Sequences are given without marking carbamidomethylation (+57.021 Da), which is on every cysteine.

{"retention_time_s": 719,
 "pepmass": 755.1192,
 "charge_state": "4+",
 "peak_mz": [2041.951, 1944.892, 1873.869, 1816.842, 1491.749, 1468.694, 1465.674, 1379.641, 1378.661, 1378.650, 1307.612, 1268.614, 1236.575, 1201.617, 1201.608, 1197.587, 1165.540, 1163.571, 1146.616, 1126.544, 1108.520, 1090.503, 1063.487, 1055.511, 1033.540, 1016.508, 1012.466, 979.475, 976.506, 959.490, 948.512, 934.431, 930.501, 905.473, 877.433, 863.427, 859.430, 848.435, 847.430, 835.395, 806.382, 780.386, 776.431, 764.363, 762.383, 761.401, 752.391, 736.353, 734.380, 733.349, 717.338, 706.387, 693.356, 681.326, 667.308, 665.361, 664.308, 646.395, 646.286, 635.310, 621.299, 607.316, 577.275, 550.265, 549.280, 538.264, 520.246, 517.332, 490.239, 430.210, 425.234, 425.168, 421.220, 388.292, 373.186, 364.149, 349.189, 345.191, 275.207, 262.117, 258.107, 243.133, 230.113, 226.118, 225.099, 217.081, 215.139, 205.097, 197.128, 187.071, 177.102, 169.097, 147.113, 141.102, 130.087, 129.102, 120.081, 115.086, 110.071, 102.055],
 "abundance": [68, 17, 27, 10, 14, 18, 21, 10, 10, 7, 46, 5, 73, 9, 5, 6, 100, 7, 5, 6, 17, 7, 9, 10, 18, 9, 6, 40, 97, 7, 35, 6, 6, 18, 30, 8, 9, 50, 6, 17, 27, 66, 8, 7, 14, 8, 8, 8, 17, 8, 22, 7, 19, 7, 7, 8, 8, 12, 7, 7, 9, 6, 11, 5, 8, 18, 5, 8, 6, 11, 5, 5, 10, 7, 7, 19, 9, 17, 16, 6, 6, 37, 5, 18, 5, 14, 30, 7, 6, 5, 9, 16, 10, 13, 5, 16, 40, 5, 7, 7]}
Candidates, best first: {"LELAEHSPVPAGFGFSAAAGEMSDEEIKK": "99%"}
Modifications: none
Mass error: -0.4 ppm
Explained intensity: 73%
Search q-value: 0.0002
Ion assignments: 102.055 (immonium E), 110.071 (immonium H), 120.081 (immonium F), 129.102 (y1-18), 130.087 (y1-17), 141.102 (internal PA-28), 147.113 (y1), 169.097 (internal PA), 177.102 (internal GF-28), 187.071 (internal GE), 197.128 (internal PV), 205.097 (internal GF), 215.139 (a2), 225.099 (internal HS), 226.118 (internal PAG), 230.113 (internal SAA), 243.133 (b2), 258.107 (internal AGE), 262.117 (internal GFG), 275.207 (y2), 373.186 (internal PAGF), 388.292 (y3), 421.220 (internal HSPV), 430.210 (internal PAGFG), 490.239 (y8^2), 517.332 (y4), 577.275 (internal PAGFGF), 665.361 (a6), 681.326 (y20^3), 693.356 (b6), 733.349 (y14^2), 752.391 (a7), 761.401 (y6), 762.383 (b7-18), 780.386 (b7), 835.395 (y16^2), 848.435 (y7), 859.430 (b8-18), 877.433 (b8), 948.512 (a9), 976.506 (b9), 979.475 (y8), 1012.466 (y20-18^2), 1090.503 (y9-18), 1108.520 (y9), 1165.540 (y10), 1201.617 (b12), 1236.575 (y11), 1307.612 (y12), 1378.650 (y13), 1379.641 (y27-17^2), 1465.674 (y14), 1816.842 (y17), 1873.869 (y18), 1944.892 (y19), 2041.951 (y20)

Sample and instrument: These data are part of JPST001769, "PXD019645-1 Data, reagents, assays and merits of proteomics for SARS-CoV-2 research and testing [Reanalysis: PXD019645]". Protein cleavage by trypsin. Recorded on Orbitrap Fusion Lumos.